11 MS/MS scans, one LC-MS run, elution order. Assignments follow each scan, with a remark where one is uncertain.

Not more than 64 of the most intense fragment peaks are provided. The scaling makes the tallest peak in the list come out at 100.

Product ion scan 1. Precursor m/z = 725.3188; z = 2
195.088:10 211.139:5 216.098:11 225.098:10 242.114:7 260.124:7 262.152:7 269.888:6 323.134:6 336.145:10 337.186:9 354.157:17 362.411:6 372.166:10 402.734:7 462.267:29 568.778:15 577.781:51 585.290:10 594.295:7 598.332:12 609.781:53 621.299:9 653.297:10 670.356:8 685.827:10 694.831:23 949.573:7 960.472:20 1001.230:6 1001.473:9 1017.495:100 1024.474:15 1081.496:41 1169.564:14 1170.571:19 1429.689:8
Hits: no confident match

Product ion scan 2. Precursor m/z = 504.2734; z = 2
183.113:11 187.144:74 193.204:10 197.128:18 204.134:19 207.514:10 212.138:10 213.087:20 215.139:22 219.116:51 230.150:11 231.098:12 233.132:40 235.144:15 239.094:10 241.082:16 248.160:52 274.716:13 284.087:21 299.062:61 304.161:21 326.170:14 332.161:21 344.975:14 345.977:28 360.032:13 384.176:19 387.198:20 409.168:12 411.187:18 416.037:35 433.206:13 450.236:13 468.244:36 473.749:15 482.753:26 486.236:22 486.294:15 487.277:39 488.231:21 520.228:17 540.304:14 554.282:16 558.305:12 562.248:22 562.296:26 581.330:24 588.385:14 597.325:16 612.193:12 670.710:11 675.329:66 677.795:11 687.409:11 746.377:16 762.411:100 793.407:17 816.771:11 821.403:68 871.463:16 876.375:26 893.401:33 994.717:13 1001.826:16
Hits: no confident match

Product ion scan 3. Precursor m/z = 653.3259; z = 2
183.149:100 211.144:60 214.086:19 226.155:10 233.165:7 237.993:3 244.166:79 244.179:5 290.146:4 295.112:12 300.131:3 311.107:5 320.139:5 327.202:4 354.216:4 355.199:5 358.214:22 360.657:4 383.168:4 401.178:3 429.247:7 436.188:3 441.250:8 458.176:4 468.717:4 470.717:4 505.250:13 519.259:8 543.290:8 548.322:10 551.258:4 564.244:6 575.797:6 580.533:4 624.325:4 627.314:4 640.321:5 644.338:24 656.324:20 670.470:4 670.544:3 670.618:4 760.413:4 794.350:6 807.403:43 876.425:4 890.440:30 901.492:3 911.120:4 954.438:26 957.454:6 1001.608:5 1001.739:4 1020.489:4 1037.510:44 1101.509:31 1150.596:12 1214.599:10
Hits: no peptide assigned

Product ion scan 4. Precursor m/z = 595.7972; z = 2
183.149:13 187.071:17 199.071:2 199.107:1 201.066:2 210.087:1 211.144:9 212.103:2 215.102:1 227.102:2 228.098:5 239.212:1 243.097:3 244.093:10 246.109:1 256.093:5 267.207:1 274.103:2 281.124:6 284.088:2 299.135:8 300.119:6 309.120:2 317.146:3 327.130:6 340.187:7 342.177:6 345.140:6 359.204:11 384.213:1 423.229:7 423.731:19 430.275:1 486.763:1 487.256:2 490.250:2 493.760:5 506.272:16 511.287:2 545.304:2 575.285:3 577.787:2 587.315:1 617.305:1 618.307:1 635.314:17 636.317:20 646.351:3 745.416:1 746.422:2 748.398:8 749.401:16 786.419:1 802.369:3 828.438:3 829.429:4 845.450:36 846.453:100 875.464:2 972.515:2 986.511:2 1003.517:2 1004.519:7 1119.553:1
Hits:
1. ADGTPLEFPSR picked at isotope +1 (confidence 90%)
Elemental formula: C52H80N14O18
Monoisotopic mass: 1188.5775 Da
Residues whose order the peaks leave open: A1-D2, P9-R11
Matched peaks: y3+ at 359.204, y4+ at 506.272, y5+ at 635.314, y6+ at 748.398, y7+ at 845.450, y7++ at 423.229, y9+ at 1003.517, b2+ at 187.071, b3+ at 244.093, b4+ at 345.140, y3-NH3+ at 342.177, y5-H2O+ at 617.305, b4-H2O+ at 327.130, a4+ at 317.146, internal DGT-H2O at 256.093, internal DGT at 274.103, internal PLE at 340.187, internal PLEF at 487.256, y7++ iso1 at 423.731, y5-H2O+ iso1 at 618.307, y5+ iso1 at 636.317, y6+ iso1 at 749.401, y7+ iso1 at 846.453, y9+ iso1 at 1004.519

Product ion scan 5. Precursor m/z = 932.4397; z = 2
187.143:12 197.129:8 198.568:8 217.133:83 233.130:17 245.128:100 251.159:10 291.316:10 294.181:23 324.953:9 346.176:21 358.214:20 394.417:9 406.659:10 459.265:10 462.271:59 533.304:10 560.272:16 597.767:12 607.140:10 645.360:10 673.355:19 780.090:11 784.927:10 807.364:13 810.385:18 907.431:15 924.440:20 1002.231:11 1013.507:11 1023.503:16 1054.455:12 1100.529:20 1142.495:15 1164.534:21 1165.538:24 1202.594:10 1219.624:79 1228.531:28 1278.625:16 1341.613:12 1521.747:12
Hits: none found

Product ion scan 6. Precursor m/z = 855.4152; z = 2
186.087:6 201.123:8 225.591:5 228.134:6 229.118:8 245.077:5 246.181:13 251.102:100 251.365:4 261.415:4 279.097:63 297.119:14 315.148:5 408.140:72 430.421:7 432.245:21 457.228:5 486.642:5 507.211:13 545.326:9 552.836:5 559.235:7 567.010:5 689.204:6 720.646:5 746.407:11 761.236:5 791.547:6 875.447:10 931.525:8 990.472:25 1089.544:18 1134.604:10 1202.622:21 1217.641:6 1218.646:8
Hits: unidentified
Seems to contain ions of: DYEVLVDESNLGEVK (2+, m/z 854.92): y2+ at 246.181, b2+ at 279.097, b3+ at 408.140, y4+ at 432.245, b4+ at 507.211, y5+ at 545.326, y7+ at 746.407, y8+ at 875.447, y9+ at 990.472, y10+ at 1089.544, y11+ at 1202.622

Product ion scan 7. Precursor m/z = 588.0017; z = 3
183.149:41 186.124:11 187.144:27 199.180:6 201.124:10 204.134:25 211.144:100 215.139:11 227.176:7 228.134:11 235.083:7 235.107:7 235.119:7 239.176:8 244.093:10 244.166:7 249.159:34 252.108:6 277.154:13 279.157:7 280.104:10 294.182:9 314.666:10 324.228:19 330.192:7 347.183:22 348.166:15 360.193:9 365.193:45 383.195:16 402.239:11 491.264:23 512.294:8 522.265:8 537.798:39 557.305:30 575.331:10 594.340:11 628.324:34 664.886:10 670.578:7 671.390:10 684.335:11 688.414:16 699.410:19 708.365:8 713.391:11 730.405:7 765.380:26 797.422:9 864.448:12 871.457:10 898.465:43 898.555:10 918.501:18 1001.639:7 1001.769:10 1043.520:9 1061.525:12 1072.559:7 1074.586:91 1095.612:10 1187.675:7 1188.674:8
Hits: no reliable match

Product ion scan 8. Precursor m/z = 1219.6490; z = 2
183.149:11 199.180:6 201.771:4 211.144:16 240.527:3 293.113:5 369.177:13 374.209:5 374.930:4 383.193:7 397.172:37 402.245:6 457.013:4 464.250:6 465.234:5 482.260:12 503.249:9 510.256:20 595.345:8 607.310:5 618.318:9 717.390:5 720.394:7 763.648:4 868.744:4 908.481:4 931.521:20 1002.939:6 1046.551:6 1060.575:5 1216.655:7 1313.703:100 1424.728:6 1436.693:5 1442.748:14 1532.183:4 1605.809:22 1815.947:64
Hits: unassigned

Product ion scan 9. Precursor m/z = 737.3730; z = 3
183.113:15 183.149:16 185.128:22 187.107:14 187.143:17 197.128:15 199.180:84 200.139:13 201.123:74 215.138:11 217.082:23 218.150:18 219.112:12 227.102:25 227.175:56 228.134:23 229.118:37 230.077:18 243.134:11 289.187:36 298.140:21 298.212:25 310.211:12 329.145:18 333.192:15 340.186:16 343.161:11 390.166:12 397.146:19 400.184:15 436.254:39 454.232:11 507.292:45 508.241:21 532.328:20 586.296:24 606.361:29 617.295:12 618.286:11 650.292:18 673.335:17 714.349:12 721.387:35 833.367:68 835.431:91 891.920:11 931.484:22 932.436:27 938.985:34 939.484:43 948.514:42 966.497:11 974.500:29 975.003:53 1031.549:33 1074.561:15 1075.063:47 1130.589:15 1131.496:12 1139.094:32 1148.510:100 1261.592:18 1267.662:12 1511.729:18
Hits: no reliable match

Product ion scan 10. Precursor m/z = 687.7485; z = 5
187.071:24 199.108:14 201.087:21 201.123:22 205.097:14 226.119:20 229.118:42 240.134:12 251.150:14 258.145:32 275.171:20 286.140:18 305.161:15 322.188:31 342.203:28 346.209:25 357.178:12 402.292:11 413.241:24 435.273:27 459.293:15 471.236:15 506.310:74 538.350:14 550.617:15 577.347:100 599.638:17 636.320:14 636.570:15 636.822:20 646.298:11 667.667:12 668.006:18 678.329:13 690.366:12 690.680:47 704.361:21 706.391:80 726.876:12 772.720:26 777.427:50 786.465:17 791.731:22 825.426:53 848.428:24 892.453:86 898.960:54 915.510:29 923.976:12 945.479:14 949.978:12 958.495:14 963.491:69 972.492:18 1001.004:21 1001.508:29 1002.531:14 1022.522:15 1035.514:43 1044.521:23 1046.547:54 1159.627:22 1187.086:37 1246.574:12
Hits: unassigned

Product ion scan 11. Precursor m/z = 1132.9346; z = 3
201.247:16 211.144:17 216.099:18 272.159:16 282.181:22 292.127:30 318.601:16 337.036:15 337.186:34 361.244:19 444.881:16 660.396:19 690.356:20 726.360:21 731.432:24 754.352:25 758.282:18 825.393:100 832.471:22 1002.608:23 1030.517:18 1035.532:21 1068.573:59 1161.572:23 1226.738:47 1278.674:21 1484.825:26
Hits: unknown
Seems to contain ions of: HIM[+15.9949]ENIAPLGSVYQAGTLSGNPLALTAGLETLK (3+, m/z 1132.60): y3+ at 361.244, y6+ at 660.396, y7+ at 731.432, b6+ at 754.352, b7+ at 825.393, b9+ at 1035.532, y12+ at 1226.738, y15+ at 1484.825

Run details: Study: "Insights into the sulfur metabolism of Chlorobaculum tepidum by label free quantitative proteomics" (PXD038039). The specimen is from Chlorobaculum tepidum TLS. Experimental condition: material: whole cell lysate; time: 20 hours post incubation. The proteins had been digested by trypsin. Precursor fragmentation: HCD.